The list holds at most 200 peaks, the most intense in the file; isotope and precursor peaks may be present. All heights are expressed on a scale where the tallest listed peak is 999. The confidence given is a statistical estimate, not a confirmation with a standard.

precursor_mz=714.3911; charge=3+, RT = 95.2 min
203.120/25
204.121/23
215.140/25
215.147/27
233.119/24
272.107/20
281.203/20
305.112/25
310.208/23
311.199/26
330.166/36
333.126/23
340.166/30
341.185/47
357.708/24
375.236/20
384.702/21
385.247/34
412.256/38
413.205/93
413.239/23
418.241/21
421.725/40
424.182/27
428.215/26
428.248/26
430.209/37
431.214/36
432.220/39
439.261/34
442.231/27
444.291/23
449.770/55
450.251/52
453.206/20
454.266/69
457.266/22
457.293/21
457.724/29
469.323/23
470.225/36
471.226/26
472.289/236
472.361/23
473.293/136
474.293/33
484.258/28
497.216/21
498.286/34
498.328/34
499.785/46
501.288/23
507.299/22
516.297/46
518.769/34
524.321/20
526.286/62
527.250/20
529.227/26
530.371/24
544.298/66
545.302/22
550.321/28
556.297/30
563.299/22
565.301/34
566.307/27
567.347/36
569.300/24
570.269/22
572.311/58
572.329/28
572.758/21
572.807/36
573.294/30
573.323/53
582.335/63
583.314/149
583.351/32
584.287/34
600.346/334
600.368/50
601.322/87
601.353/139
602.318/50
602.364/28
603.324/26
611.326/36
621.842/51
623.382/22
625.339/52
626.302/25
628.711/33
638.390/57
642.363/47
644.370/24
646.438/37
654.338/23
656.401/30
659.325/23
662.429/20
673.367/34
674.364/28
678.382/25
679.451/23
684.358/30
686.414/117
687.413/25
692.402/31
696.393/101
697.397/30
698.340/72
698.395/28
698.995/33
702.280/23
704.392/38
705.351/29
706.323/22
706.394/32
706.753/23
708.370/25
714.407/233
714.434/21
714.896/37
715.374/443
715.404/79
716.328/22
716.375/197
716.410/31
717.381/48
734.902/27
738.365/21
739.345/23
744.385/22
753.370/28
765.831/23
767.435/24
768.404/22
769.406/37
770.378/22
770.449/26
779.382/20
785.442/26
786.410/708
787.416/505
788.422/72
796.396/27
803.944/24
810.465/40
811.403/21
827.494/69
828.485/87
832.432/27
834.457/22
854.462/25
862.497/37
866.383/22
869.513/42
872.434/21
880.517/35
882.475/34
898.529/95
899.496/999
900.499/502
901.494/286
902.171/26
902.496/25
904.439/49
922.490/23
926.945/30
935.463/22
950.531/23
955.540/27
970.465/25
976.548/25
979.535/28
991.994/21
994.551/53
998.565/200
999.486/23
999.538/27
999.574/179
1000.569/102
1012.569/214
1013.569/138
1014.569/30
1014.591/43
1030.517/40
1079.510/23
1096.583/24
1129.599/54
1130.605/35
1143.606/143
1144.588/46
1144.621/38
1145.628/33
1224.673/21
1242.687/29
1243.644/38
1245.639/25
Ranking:
- IESTLGLLANMVLADQPTVR, near certain
Chemical formula: C93H161N25O30S
Share of listed intensity explained: 56%
Cleavages seen: 12 of 19
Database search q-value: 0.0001
Stretches of unproven order: I1-S3, T4-L5, A14-D15, T18-R20
Matched peaks:
215.140 a2
330.166 b3
375.236 y3
384.702 y7-H2O^2
385.247 int(TLGL)
412.256 int(LLAN)
413.205 b4-H2O
428.215 int(LADQ)
431.214 int(ESTL)
450.251 y8^2
472.289 y4
473.293 y4 iso1
474.293 y4 iso2
499.785 y9^2
526.286 b5-H2O
544.298 b5
545.302 b5 iso1
556.297 y10-H2O^2
565.301 y10^2
573.323 a6
582.335 y5-H2O
583.314 b6-H2O
600.346 y5
601.322 b6
601.353 y5 iso1
696.393 b7-H2O
697.397 b7-H2O iso1
698.340 y6-NH3
768.404 y7-H2O
786.410 y7
787.416 y7 iso1
788.422 y7 iso2
827.494 b8
880.517 b9-H2O
882.475 y8-NH3
898.529 b9
899.496 y8
900.499 y8 iso1
901.494 y8 iso2
902.496 y8 iso3
994.551 b10-H2O
998.565 y9
999.574 y9 iso1
1000.569 y9 iso2
1012.569 b10
1013.569 b10 iso1
1014.569 b10 iso2
1129.599 y10
1130.605 y10 iso1
1143.606 b11
1224.673 b12-H2O
1242.687 b12
1243.644 y11

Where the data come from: The sample was taken from Adineta vaga. Experimental condition: material: whole animal soluble protein extract. Protease used: trypsin. What were the spectra measured on? timsTOF Pro.